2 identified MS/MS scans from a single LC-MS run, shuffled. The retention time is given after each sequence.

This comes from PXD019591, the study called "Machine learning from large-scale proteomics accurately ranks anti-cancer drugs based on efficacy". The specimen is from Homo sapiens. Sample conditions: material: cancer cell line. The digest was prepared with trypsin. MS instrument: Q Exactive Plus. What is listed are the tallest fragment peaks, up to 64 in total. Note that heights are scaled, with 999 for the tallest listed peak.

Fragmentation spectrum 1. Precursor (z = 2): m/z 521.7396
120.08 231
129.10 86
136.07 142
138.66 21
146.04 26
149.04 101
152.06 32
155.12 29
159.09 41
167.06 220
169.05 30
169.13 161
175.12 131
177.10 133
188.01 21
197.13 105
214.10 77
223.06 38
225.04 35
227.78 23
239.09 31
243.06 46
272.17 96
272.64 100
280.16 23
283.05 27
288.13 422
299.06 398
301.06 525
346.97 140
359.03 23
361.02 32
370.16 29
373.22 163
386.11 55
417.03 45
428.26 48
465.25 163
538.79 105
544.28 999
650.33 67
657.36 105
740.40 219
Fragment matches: 175.12 -> y1; 544.28 -> y5; 272.64 -> y5++; 657.36 -> y6; 386.11 -> b3; 740.40 -> y7-H3PO4; 288.13 -> b3-H3PO4; 177.10 -> a2; 120.08 -> F immonium
Call: GFT(ph)LPSNAR 0.95
RT (min): 47.6

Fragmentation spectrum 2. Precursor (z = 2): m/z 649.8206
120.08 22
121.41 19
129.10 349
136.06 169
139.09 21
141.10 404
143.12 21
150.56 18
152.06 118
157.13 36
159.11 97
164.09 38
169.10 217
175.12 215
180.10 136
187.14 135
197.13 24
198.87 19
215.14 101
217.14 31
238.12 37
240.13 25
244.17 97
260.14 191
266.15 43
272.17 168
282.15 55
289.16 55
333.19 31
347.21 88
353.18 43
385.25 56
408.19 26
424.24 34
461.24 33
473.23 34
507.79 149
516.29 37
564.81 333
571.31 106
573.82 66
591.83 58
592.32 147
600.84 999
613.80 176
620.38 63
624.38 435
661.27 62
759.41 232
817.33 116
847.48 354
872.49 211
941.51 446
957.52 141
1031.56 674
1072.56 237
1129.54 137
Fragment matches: 175.12 -> y1; 333.19 -> y3; 461.24 -> y4; 759.41 -> y7; 872.49 -> y8; 260.14 -> b2; 941.51 -> y9-H3PO4; 1072.56 -> y10-H3PO4; 600.84 -> precursor-H3PO4++
Call: KMS(ph)LGQLQSAR 0.99
RT (min): 41.1